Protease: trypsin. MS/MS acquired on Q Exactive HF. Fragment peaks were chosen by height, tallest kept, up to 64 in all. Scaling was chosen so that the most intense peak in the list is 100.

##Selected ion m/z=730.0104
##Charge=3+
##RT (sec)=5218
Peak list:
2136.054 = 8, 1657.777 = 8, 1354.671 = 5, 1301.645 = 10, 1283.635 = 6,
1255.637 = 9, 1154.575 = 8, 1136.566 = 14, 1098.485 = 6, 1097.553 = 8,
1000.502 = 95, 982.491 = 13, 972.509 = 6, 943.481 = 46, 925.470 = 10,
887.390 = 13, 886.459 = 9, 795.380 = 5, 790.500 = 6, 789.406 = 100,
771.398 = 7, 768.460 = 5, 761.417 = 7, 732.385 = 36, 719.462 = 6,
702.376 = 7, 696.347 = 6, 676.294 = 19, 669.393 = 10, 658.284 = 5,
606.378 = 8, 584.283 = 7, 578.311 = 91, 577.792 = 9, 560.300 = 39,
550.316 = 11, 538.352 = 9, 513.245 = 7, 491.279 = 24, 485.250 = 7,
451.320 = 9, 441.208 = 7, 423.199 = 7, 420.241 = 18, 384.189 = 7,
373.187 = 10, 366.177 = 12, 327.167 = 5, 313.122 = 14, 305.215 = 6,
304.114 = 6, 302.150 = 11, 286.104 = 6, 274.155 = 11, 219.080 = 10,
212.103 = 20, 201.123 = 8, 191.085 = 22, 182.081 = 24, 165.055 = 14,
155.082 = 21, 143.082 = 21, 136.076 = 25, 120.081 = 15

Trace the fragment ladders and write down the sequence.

Precursor m/z 730.0104, charge 3+, neutral mass 2187.009 Da.

y ladder, read from the C-terminal end, beginning with water plus a proton (19.018):
y1 182.081: +163.063 = Y
y2 313.122: +131.041 = M
y? 887.390: +574.268 = unidentified residues
Interval from the last y ion to the full peptide (MH+): 1300.63 = unidentified residues

b ladder, read from the N-terminal end, beginning with a proton (1.007):
b1 420.241: +419.234 = D with the terminal +304.21
b2 491.279: +71.038 = A
b3 578.311: +87.032 = S
b5 732.385: +154.074 = a gap that fits G + P (order open)
b6 789.406: +57.021 = G
b7 886.459: +97.053 = P
b8 943.481: +57.022 = G
b9 1000.502: +57.021 = G
b10 1097.553: +97.051 = P
b11 1154.575: +57.022 = G
b12 1301.645: +147.070 = F

So far the sequence reads [TMTpro]-DAS(154.074 Da)GPGGPGF(574.268 Da)MY, with masses in place of the unread parts.

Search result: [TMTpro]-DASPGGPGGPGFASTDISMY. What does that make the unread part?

154.074: PG, 154.074 by calculation
574.268: ASTDIS, 574.260 by calculation
Whole peptide: calculated 2187.011 Da, measured 2187.009.

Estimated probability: 0.99
Explained peaks: 120.08: F immonium, 136.08: Y immonium, 155.08: int PG, 182.08: y1+, 191.09: int SM-CO, 201.12: int IS, 212.10: int PGG, 219.08: int SM, 286.10: int STD-H2O, 302.15: int PGF, 304.11: int STD, 305.22: tag ion, 313.12: y2+, 366.18: int PGGPG, 373.19: int PGFA, 420.24: b1+, 423.20: int PGGPGG, 491.28: b2+, 513.25: int PGGPGF, 550.32: a3+, 560.30: b3-H2O+, 578.31: b3+, 732.39: b5+, 771.40: b6-H2O+, 789.41: b6+, 886.46: b7+, 887.39: y8+, 925.47: b8-H2O+, 943.48: b8+, 972.51: a9+, 982.49: b9-H2O+, 1000.50: b9+, 1097.55: b10+, 1136.57: b11-H2O+, 1154.58: b11+, 1283.64: b12-H2O+, 1301.65: b12+, 1354.67: b13-H2O+, 1657.78: b16-H2O+